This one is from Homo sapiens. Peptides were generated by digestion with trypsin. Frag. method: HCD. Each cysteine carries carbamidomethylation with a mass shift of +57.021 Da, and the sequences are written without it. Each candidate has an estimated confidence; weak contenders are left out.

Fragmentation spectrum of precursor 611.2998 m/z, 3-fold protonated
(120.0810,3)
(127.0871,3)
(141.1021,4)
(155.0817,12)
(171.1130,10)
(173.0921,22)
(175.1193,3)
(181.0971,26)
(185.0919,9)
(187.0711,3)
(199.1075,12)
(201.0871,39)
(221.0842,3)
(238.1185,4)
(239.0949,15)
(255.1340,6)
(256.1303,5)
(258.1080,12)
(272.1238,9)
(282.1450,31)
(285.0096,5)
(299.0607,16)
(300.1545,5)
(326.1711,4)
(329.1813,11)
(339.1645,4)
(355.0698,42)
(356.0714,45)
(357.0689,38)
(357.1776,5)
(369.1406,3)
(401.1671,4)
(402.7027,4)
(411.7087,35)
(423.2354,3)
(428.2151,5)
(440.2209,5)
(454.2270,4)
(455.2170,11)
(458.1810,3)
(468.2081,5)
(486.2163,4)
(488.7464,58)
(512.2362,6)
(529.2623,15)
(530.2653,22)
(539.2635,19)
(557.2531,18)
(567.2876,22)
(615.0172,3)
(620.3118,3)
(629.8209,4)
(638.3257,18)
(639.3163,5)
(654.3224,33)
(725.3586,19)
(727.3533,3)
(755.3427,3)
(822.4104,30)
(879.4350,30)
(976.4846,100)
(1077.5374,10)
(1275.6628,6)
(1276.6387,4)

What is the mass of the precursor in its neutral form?
With 1.00728 as the proton mass, (m/z − 1.00728) × 3 = 1830.878 Da.

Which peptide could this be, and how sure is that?
AEAEGVPTTPGPASGSTFR
ID confidence: 99%

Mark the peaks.
immonium F = 120.0810 | internal-PG-CO = 127.0871 | internal-PG = 155.0817 | internal-PT-CO = 171.1130 | a2 = 173.0921 | y1 = 175.1193 | internal-PT-H2O = 181.0971 | internal-EG = 187.0711 | internal-PT = 199.1075 | b2 = 201.0871 | internal-TPG-H2O = 238.1185 | internal-TPG = 256.1303 | internal-AEG = 258.1080 | b3 = 272.1238 | internal-PTT-H2O = 282.1450 | internal-PTT = 300.1545 | internal-AEGV = 357.1776 | b4 = 401.1671 | y8-H2O^2 = 402.7027 | y8^2 = 411.7087 | y3 = 423.2354 | y9^2 = 440.2209 | internal-PTTPG = 454.2270 | y10^2 = 488.7464 | a6 = 529.2623 | y11-H2O^2 = 530.2653 | y11^2 = 539.2635 | b6 = 557.2531 | y5 = 567.2876 | y13^2 = 638.3257 | y7 = 725.3586 | y8 = 822.4104 | y9 = 879.4350 | y10 = 976.4846 | y11 = 1077.5374

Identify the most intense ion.
m/z 976.4846, ion y10, the last 10 residues (PGPASGSTFR), charge 1+.

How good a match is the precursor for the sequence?
m/z (calc) = 611.2989; error = +1.5 ppm.

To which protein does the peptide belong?
Reticulophagy regulator 3 (RETREG3, Q86VR2), residues 2 to 20.